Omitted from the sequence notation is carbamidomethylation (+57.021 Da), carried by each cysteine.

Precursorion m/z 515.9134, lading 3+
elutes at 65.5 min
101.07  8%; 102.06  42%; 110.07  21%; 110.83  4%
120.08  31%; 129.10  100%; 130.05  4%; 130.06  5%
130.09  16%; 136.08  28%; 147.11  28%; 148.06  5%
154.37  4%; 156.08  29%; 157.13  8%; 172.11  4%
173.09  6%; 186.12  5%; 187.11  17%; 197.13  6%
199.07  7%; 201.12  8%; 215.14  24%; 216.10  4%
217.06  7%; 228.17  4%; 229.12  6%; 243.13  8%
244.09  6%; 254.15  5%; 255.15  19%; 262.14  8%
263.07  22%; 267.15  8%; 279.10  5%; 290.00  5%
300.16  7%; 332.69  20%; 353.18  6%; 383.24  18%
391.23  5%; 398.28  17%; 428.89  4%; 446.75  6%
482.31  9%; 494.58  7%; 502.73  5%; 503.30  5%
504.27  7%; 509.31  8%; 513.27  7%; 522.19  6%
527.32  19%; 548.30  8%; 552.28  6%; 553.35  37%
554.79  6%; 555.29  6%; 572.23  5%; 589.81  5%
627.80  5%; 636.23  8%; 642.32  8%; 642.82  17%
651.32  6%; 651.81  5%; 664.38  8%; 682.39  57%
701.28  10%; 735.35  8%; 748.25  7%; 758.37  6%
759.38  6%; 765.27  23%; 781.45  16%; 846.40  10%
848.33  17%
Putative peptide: M[Oxidation]DSTANEVEAVKVH
Conf.: 0.99
Monoisotopic mass: 1544.7141 Da
Intensity explained: 44%
Protein's organism: Homo sapiens
Peak identities:
102.06 → imm(E)
110.07 → imm(H)
156.08 → y1
199.07 → b2-CH4SO
255.15 → y2
263.07 → b2
300.16 → int(VEA)
332.69 → y6-H2O++
383.24 → y3
391.23 → y7++
398.28 → int(AVKV)
446.75 → y8-H2O++
482.31 → y4
494.58 → precursor-CH4SO+++
504.27 → y9-NH3++
522.19 → b5
548.30 → y10++
553.35 → y5
572.23 → b6-CH4SO
589.81 → y11-H2O++
636.23 → b6
664.38 → y6-H2O
682.39 → y6
701.28 → b7-CH4SO
748.25 → b7-NH3
765.27 → b7
781.45 → y7

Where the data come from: The biological material was derived from Homo sapiens. Fragmentation by HCD.